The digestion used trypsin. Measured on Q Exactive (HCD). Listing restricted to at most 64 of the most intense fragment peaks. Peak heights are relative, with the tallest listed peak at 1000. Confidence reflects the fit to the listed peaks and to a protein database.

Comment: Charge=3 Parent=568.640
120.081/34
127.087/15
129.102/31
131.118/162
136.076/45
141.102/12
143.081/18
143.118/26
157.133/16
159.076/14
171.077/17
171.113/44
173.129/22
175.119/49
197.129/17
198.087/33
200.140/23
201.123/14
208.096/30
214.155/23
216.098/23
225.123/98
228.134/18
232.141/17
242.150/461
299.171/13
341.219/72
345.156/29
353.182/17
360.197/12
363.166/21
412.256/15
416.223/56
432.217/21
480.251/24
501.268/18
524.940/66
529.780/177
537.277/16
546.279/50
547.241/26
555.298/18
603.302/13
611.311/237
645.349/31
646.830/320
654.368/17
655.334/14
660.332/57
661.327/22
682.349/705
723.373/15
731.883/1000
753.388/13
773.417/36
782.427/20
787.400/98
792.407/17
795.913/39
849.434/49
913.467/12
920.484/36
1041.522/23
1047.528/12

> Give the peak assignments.
175.119 (y1 +R), 416.223 (y4 +PGS), 501.268 (y9^2), 529.780 (y10^2 +G), 611.311 (y11^2 +Y), 646.830 (y12^2 +A), 682.349 (y13^2 +A), 731.883 (y14^2 +V), 795.913 (y15^2 +Q), 242.150 (b2 +LQ), 341.219 (b3 +V), 412.256 (b4 +A), 555.298 (y5-NH3), 654.368 (y6-NH3), 782.427 (y7-NH3), 913.467 (y8-NH3), 1041.522 (y10-NH3), 723.373 (y14-NH3^2), 787.400 (y15-NH3^2), 225.123 (b2-NH3), 214.155 (a2), 143.081 (internal-AA), 143.118 (internal-VA-CO), 171.113 (internal-VA), 200.140 (internal-QV-CO), 228.134 (internal-QV), 299.171 (internal-QVA), 363.166 (internal-AAYG), 136.076 (imm. Y)

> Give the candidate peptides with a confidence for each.
LQVAAYGAMQVRPGSR (secure, 99%)

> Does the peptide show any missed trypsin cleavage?
None.

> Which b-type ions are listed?
b2, b3 and b4.

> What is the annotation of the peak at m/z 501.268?
The peak at m/z 501.268 comes from y9^2, that is, the last 9 residues (AMQVRPGSR), charge 2+.